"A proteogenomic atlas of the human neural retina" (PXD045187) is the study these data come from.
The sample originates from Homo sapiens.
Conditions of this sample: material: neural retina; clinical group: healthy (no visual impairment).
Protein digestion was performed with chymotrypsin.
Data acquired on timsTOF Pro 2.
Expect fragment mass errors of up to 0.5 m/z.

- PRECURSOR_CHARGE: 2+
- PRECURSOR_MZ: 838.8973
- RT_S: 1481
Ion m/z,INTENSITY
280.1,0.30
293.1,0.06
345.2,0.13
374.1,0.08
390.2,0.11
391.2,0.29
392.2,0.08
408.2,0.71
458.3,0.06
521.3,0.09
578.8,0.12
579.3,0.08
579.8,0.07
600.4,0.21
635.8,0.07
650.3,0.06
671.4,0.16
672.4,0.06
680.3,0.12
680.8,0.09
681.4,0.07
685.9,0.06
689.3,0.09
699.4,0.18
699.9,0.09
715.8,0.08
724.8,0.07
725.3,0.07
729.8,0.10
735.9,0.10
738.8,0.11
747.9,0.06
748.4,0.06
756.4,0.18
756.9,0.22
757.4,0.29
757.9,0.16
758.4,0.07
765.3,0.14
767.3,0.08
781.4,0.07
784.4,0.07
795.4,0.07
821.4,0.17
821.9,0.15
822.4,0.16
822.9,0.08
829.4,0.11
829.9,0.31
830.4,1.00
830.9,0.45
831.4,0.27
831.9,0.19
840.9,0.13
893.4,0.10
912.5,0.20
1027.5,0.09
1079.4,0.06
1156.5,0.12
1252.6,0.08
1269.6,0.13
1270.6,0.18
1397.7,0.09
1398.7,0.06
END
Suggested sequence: QDTIGRLQDEIQNM(+15.99) (confidence 99%)
Mods: oxidation on M14; Calculated mass: 1675.7835 Da; Mass error: -2.1 ppm; Explained intensity: 42%; Bonds covered: 9 of 13; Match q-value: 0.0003; From protein: Vimentin (VIM, P08670); Residues: 359-372; Species: Homo sapiens; Neutral mass: 1675.780 Da; Termini: one end was not made by the enzyme
Peak identities:
mz,ion
280.1,y2
345.2,b3
390.2,y3-H2O
391.2,y3-NH3
392.2,y3-NH3 13C
408.2,y3
458.3,b4
521.3,y4
578.8,b10 2+
650.3,y5
671.4,b6
672.4,b6 13C
699.4,b12 2+
748.4,y6-NH3
756.4,b13 2+ or a7
765.3,y6
767.3,b7-NH3
784.4,b7
829.9,precursor-H2O 2+
893.4,y7
912.5,b8
1027.5,b9
1156.5,b10
1252.6,b11-NH3
1269.6,b11
1397.7,b12
1398.7,b12 13C